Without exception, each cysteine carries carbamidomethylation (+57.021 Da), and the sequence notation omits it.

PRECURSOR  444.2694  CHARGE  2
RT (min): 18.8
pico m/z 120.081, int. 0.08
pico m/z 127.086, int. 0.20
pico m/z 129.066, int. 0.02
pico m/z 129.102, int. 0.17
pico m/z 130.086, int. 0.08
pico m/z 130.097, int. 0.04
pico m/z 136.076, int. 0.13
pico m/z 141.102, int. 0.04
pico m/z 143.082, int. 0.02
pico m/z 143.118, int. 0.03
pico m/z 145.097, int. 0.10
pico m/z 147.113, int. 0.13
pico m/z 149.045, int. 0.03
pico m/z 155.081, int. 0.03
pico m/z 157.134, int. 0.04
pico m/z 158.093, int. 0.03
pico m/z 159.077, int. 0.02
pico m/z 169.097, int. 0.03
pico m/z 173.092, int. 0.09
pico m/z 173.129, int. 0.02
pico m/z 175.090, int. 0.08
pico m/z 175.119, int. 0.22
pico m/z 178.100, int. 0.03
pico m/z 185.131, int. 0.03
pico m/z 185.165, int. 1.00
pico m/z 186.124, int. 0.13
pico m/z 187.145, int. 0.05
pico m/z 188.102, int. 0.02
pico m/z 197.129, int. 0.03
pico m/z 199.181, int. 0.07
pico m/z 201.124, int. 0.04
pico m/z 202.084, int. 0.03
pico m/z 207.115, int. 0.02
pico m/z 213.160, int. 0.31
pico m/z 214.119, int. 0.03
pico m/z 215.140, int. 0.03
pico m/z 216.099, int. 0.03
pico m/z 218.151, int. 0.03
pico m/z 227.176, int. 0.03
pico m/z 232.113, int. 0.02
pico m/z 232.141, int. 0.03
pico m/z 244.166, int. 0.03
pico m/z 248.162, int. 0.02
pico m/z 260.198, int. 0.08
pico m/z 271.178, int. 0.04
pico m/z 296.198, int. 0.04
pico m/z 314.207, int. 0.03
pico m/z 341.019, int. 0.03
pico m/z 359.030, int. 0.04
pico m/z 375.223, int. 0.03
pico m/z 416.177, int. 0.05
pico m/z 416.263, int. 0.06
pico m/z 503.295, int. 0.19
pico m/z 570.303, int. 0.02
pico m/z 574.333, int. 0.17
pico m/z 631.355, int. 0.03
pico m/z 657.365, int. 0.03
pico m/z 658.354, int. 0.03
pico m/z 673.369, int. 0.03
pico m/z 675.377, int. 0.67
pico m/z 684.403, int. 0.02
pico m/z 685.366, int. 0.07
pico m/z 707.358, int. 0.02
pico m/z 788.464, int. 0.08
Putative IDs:
- VLTASGALR, probability 99%
Molecular formula: C38H70N12O12
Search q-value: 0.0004
Observed mass: 886.524 Da
Peak labels: int. GA 129.066; int. TA-CO 145.097; int. TA-H2O 155.081; y1-NH3 158.093; int. AS 159.077; int. TA 173.092; y1 175.119; a2 185.165; int. LT-CO 187.145; int. LT-H2O 197.129; b2 213.160; int. LT 215.140; int. ASG 216.099; y2-NH3 271.178; b3-H2O 296.198; b3 314.207; y4 416.263; y5 503.295; y6 574.333; y7-H2O 657.365; y7-NH3 658.354; y7 675.377; y8 788.464

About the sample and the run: Digestion enzyme: trypsin. Instrument: Q Exactive HF, HCD.